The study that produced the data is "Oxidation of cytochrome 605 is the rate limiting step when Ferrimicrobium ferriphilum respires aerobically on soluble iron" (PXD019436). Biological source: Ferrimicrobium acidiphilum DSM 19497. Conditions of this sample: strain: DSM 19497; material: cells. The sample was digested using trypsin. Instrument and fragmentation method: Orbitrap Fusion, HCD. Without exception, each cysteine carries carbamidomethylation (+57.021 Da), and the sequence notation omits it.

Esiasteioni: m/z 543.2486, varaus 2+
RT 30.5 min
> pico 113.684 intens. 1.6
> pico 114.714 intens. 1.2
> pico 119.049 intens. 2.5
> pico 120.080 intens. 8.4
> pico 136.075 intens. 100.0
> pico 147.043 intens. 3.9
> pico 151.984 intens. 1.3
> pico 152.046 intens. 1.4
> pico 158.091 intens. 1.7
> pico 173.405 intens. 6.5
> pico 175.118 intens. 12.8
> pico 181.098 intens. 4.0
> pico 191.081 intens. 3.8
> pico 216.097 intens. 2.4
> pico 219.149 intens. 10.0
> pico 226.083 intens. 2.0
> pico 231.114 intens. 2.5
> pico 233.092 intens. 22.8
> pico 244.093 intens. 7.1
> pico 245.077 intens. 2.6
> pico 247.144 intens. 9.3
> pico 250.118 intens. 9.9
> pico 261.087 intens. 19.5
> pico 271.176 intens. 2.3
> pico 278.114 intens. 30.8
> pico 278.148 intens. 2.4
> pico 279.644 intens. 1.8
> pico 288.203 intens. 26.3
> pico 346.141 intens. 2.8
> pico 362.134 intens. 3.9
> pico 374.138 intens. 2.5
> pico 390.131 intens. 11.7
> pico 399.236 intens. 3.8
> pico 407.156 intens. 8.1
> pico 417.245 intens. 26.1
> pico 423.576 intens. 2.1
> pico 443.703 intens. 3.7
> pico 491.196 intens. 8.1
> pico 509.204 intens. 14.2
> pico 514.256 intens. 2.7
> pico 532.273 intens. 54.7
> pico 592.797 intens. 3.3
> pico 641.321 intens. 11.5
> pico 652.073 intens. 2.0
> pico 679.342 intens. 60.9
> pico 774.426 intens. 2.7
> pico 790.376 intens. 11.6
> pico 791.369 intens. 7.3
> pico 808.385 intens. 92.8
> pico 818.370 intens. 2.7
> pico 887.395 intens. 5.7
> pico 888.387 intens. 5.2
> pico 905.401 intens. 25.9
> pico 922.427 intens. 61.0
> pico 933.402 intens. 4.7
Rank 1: YNEFDQ[Deamidated]LR, probability 0.99
PTMs: deamidation on Q6 | Chemical formula: C48H68N12O17 | Monoisotopic mass: 1084.4825 Da | Matched intensity: 78% | Backbone bonds with an ion: 7 of 7 | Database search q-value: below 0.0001 | Protein: Proteasome subunit alpha 2 (prcA2, A0A0D8FY35) | Organism: Ferrimicrobium acidiphilum | Stretches of unproven order: none
Peaks accounted for:
mz,ion
175.12,y1
288.20,y2
417.25,y3
532.27,y4
679.34,y5
808.39,y6
922.43,y7
278.11,b2
407.16,b3
158.09,y1-NH3
271.18,y2-NH3
399.24,y3-H2O
790.38,y6-H2O
905.40,y7-NH3
261.09,b2-NH3
390.13,b3-NH3
250.12,a2
216.10,int. NE-CO
226.08,int. NE-H2O
244.09,int. NE
245.08,int. DQ[Deamidated]
120.08,immonium F
136.08,immonium Y